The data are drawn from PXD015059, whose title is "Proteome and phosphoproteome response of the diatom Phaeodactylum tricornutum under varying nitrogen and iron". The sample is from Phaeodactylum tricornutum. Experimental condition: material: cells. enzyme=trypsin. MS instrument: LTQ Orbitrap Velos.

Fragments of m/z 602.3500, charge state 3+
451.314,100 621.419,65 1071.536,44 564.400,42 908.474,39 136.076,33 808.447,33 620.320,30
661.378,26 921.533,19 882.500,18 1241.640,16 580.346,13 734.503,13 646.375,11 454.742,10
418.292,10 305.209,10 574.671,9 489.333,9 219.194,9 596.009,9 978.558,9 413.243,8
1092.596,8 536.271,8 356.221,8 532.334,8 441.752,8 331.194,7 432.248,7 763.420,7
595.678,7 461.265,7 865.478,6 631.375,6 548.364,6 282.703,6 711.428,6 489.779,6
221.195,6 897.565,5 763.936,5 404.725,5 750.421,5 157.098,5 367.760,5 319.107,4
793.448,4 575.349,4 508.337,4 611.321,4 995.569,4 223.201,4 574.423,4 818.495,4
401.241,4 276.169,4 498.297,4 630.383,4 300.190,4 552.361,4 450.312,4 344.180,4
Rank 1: (+304.21)-NLNFDYLGLK(+304.21)
Confidence: 99%
Alternative assignments: none
PTMs: an iTRAQ 8-plex tag on the N-terminus and an iTRAQ 8-plex tag on K10
Explained intensity: 51%
Cleavages seen: 8 of 9
Observed mass: 1804.028 Da
Peptide ends: one end was not made by the enzyme
Peaks accounted for:
y(1)+ +K(+304.21) 451.314
y(2)+ +L 564.400
y(2)++ 282.703
y(3)+ +G 621.419
y(4)+ +L 734.503
y(4)++ 367.760
y(5)+ +Y 897.565
b(2)+ +(+304.21)-NL 532.334
b(3)+ +N 646.375
b(4)+ +F 793.448
b(5)+ +D 908.474
b(6)+ +Y 1071.536
b(8)+ +LG 1241.640
y(6)-NH3+ 995.569
immonium Y 136.076
tag ion 305.209